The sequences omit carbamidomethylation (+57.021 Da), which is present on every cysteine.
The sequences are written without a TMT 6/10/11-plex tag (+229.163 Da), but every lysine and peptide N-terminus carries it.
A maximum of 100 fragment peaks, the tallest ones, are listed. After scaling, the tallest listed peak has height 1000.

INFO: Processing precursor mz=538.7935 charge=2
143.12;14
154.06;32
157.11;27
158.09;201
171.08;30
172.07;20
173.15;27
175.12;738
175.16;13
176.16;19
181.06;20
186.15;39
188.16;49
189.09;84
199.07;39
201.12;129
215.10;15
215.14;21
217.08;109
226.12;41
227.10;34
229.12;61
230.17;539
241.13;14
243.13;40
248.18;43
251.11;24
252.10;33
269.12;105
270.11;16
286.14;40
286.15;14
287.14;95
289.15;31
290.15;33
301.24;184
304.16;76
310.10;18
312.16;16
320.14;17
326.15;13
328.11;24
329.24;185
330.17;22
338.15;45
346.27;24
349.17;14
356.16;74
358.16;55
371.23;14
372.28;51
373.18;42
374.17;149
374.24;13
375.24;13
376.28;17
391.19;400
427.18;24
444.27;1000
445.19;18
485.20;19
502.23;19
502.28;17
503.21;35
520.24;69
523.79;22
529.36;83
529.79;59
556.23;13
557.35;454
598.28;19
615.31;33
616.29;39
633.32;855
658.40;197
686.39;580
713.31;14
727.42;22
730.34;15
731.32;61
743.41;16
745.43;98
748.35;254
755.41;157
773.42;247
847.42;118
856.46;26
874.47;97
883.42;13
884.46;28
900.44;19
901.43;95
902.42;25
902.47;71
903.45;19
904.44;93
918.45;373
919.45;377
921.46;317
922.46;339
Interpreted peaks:
444.27 b2+
633.32 y5+
175.12 y1+
686.39 b4+
230.17 cleaved tag
557.35 b3+
391.19 y3+
748.35 y6+
773.42 b5+
158.09 y1-NH3+
658.40 a4+
329.24 b1+
301.24 a1+
755.41 b5-H2O+
374.17 y3-NH3+
201.12 internal DL-CO
217.08 internal ES
745.43 a5+
874.47 a6+
287.14 y2-NH3+
189.09 internal ES-CO
529.36 a3+
304.16 y2+
902.47 b6+
520.24 y4+
229.12 internal DL
731.32 y6-NH3+
529.79 prec-H2O++
358.16 internal DLE
373.18 y3-H2O+
243.13 internal LE
616.29 y5-NH3+
199.07 internal ES-H2O
503.21 y4-NH3+
615.31 y5-H2O+
884.46 b6-H2O+
157.11 y1-H2O+
330.17 internal LES
215.14 internal LE-CO
502.23 y4-H2O+
445.19 internal DLES
312.16 internal LES-H2O
730.34 y6-H2O+
286.15 y2-H2O+
Sequence: VDLESER (firm)
Mods: only the fixed ones; Calculated monoisotopic mass: 1075.5712 Da; Explained intensity: 72%; Cleavages seen: 6 of 6; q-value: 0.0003; Source protein: Ras-related protein Rap-2 (Rap2a, A0ABK0M907); Residues: 118-124; Species: Rattus norvegicus; Measured neutral mass: 1075.572 Da; Order taken from the database: none

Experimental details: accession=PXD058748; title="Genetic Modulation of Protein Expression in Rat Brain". organism=Rattus norvegicus. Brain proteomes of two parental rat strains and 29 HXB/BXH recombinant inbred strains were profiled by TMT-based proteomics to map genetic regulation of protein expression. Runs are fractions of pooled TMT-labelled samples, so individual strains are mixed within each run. Sample details: material: whole brain. The proteins had been digested by trypsin. These are HCD spectra acquired on Orbitrap Fusion.